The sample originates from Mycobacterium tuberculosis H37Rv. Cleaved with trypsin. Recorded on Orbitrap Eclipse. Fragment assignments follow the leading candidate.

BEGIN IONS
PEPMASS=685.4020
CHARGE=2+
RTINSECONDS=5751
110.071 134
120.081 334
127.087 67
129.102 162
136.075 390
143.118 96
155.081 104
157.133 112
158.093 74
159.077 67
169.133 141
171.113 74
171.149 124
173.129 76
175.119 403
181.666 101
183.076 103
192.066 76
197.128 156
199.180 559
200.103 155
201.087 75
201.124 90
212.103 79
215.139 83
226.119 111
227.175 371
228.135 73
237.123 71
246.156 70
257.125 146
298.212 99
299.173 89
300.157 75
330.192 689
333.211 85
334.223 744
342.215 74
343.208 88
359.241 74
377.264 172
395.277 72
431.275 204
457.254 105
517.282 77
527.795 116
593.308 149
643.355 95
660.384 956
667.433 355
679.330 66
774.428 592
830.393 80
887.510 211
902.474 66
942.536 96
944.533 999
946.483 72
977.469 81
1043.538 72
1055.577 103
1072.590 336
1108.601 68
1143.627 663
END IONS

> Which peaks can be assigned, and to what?
944.533	y9
660.384	y6
1143.627	y11
774.428	y7
199.180	a2
175.119	y1
227.175	b2
1072.590	y10
120.081	Imm-F
887.510	y8
200.103	int. AQ
257.125	int. AQG
155.081	int. PG
298.212	b3
143.118	int. GL-CO
643.355	y6-NH3
299.173	int. QGL
212.103	int. NP
171.113	int. GL
359.241	y3
342.215	y3-NH3
158.093	y1-NH3
228.135	int. LN
246.156	y2
127.087	int. PG-CO

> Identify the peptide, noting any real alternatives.
1. LLAQGLNPGFIAR (confidence 99%)

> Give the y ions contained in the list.
y1, y2, y3, y6, y7, y8, y9, y10 and y11.

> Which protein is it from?
Putative cytochrome P450 141 (cyp141, P9WPL7), residues 98 to 110.

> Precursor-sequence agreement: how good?
Error in ppm: +1.2 (calculated m/z 685.4012).

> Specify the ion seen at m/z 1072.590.
For m/z 1072.590, the assignment is y10: the last 10 residues (QGLNPGFIAR), charge 1+.